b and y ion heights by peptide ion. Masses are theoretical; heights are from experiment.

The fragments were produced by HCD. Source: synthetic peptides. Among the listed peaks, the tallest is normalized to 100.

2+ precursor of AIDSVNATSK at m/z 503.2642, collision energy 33
```
peak 147.113 7 y1
peak 185.128 24 b2
peak 234.145 11 y2
peak 300.155 7 b3
peak 335.193 18 y3
peak 387.187 2 b4
peak 406.230 12 y4
peak 520.273 25 y5
peak 619.341 11 y6
peak 706.373 28 y7
peak 821.400 100 y8
peak 934.484 2 y9
```

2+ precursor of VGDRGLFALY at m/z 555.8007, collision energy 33
```
peak 182.081 50 y1
peak 295.165 20 y2
peak 373.203 2 b7(2+)
peak 408.722 4 b8(2+)
peak 428.225 2 b4
peak 598.331 6 b6
peak 745.399 19 b7
peak 816.436 100 b8
peak 929.520 35 b9
peak 1011.526 2 y9
```

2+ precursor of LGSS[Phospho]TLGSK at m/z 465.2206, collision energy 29
```
peak 147.113 37 y1
peak 171.113 38 b2
peak 234.145 10 y2
peak 258.145 16 b3
peak 291.166 31 y3
peak 380.168 3 y7(2+)
peak 404.250 36 y4
peak 505.298 22 y5
peak 672.296 10 y6
peak 759.328 12 y7
peak 816.350 100 y8
```

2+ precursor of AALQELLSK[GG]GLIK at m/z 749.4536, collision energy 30
```
peak 143.081 13 b2
peak 147.113 29 y1
peak 256.166 25 b3
peak 260.197 19 y2
peak 373.281 7 y3
peak 384.224 15 b4
peak 430.302 36 y4
peak 436.782 3 y7(2+)
peak 493.324 3 y8(2+)
peak 513.267 33 b5
peak 621.874 15 y10(2+)
peak 626.351 27 b6
peak 672.440 30 y5
peak 678.417 24 y11(2+)
peak 713.935 5 y12(2+)
peak 739.435 12 b7
peak 759.472 100 y6
peak 826.467 4 b8
peak 872.556 97 y7
peak 985.640 80 y8
peak 1068.605 4 b9
peak 1114.683 89 y9
peak 1125.626 3 b10
peak 1238.710 4 b11
peak 1242.742 34 y10
peak 1351.794 4 b12
peak 1355.826 6 y11
```

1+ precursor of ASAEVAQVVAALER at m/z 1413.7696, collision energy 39
```
peak 159.076 10 b2
peak 175.119 100 y1
peak 230.114 8 b3
peak 304.162 11 y2
peak 359.156 79 b4
peak 417.246 12 y3
peak 458.225 60 b5
peak 488.283 19 y4
peak 529.262 44 b6
peak 559.320 12 y5
peak 657.320 38 b7
peak 658.388 12 y6
peak 756.389 26 b8
peak 757.457 6 y7
peak 855.457 7 b9
peak 885.515 7 y8
peak 956.552 5 y9
peak 1055.621 26 y10
peak 1255.700 5 y12
```

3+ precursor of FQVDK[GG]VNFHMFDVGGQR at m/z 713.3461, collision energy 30
```
peak 175.119 7 y1
peak 276.134 82 b2
peak 360.199 3 y3
peak 375.203 6 b3
peak 417.220 15 y4
peak 490.230 2 b4
peak 516.289 39 y5
peak 523.745 13 y9(2+)
peak 597.280 5 y10(2+)
peak 615.307 3 b9(2+)
peak 631.316 19 y6
peak 654.301 16 y11(2+)
peak 703.835 22 y12(2+)
peak 778.384 39 y7
peak 811.875 2 b12(2+)
peak 824.904 31 y13(2+)
peak 831.436 2 b6
peak 882.418 57 y14(2+)
peak 909.425 42 y8
peak 931.952 100 y15(2+)
peak 995.981 4 y16(2+)
peak 1046.484 19 y9
peak 1092.547 1 b8
peak 1193.552 8 y10
peak 1307.595 13 y11
peak 1406.663 4 y12
```

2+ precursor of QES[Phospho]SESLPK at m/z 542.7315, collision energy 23
```
peak 147.113 10 y1
peak 244.166 100 y2
peak 258.108 10 b2
peak 357.250 11 y3
peak 425.107 2 b3
peak 444.282 22 y4
peak 573.324 9 y5
peak 660.356 10 y6
peak 827.355 17 y7
peak 841.298 3 b7
peak 956.397 3 y8
```

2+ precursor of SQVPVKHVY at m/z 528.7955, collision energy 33
```
peak 182.081 3 y1
peak 216.098 100 b2
peak 281.150 3 y2
peak 315.166 11 b3
peak 371.716 10 y6(2+)
peak 388.724 3 b7(2+)
peak 418.208 16 y3
peak 421.250 4 y7(2+)
peak 438.259 2 b8(2+)
peak 546.303 7 y4
peak 645.372 2 y5
peak 742.425 40 y6
peak 776.441 3 b7
peak 841.493 8 y7
```

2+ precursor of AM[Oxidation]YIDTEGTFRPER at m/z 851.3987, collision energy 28
```
peak 175.119 26 y1
peak 219.080 11 b2
peak 304.162 2 y2
peak 382.143 11 b3
peak 401.214 20 y3
peak 431.730 15 y7(2+)
peak 496.251 2 y8(2+)
peak 546.775 100 y9(2+)
peak 604.289 2 y10(2+)
peak 660.831 3 y11(2+)
peak 742.362 16 y12(2+)
peak 862.453 13 y7
peak 1092.543 4 y9
peak 1207.570 3 y10
peak 1301.583 4 b11
peak 1527.678 7 b13
```

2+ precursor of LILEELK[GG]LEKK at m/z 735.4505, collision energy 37
```
peak 147.113 38 y1
peak 227.175 100 b2
peak 275.208 29 y2
peak 404.250 28 y3
peak 469.302 10 b4
peak 517.334 44 y4
peak 598.350 23 b9(2+)
peak 622.366 21 y9(2+)
peak 759.472 36 y5
peak 872.556 42 y6
peak 1001.599 48 y7
peak 1130.642 56 y8
peak 1243.726 66 y9
```

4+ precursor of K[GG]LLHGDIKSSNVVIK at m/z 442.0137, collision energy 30
```
peak 147.113 100 y1
peak 180.136 2 y3(2+)
peak 229.670 2 y4(2+)
peak 260.197 65 y2
peak 303.690 7 b4(2+)
peak 356.229 8 b2
peak 359.265 42 y3
peak 373.724 4 y7(2+)
peak 389.714 8 b6(2+)
peak 432.914 39 y12(3+)
peak 437.771 37 y8(2+)
peak 458.334 21 y4
peak 469.313 11 b3
peak 470.609 27 y13(3+)
peak 494.314 73 y9(2+)
peak 508.303 23 y14(3+)
peak 540.314 2 b14(3+)
peak 551.827 6 y10(2+)
peak 572.377 12 y5
peak 580.338 66 y11(2+)
peak 597.336 11 b10(2+)
peak 648.867 53 y12(2+)
peak 654.357 6 b11(2+)
peak 659.409 22 y6
peak 703.891 10 b12(2+)
peak 705.409 41 y13(2+)
peak 746.441 95 y7
peak 761.951 23 y14(2+)
peak 874.536 15 y8
peak 891.505 4 b7
peak 1159.668 4 y11
```

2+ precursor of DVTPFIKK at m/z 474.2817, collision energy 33
```
peak 147.113 34 y1
peak 215.103 97 b2
peak 268.184 1 y4(2+)
peak 275.208 38 y2
peak 316.150 14 b3
peak 316.710 28 y5(2+)
peak 367.234 18 y6(2+)
peak 388.292 20 y3
peak 535.360 24 y4
peak 632.413 100 y5
peak 733.461 69 y6
```

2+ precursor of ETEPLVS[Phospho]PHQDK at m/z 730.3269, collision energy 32
```
peak 147.113 14 y1
peak 231.098 19 b2
peak 262.140 17 y2
peak 360.140 8 b3
peak 390.198 22 y3
peak 396.158 4 y6(2+)
peak 527.257 20 y4
peak 550.760 100 y9(2+)
peak 570.277 5 b5
peak 615.282 4 y10(2+)
peak 624.310 64 y5
peak 791.308 37 y6
peak 890.377 24 y7
peak 1100.514 72 y9
```